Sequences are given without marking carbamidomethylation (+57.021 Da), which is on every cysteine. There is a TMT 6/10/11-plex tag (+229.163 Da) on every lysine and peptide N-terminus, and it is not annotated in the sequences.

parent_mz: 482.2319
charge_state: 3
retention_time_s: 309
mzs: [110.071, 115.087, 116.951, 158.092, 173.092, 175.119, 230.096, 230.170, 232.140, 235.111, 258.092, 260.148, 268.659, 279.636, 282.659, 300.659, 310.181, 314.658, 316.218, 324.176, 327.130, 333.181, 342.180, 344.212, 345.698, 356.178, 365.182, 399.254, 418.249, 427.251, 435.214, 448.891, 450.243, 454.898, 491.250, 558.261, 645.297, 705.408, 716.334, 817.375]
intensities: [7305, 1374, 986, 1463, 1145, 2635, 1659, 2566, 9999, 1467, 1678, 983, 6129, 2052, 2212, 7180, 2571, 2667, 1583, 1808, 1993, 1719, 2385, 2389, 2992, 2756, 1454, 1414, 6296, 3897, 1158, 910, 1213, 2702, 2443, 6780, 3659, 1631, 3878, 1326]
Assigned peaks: [(110.071, "immonium H"), (158.092, "y(1)-NH3"), (173.092, "internal TA"), (175.119, "y(1)"), (230.170, "cleaved tag"), (232.140, "y(2)"), (279.636, "y(5)^2"), (314.658, "b(3)^2"), (316.218, "a(1)"), (327.130, "internal PND"), (344.212, "b(1)"), (356.178, "b(4)-H2O^2"), (365.182, "b(4)^2"), (427.251, "b(2)-CH4SO"), (435.214, "b(6)-H2O^2"), (491.250, "b(2)"), (558.261, "y(5)"), (645.297, "y(6)"), (716.334, "y(7)"), (817.375, "y(8)")]
First choice: NM[Oxidation]HTASPNDGR (confidence 99%)
Chemical formula: C54[13C]4H94N19[15N]O21S; Error: +0.8 ppm; Share of listed intensity explained: 56%; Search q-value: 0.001; Source protein: Rhotekin-2 (RTKN2, A0A8V0Y406); Location: 485-495; Taxon: Gallus gallus; Stretches of unproven order: P7-D9

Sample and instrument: The analysed material came from Gallus gallus. Proteolysis was carried out with trypsin. Measured on Q Exactive Plus (HCD).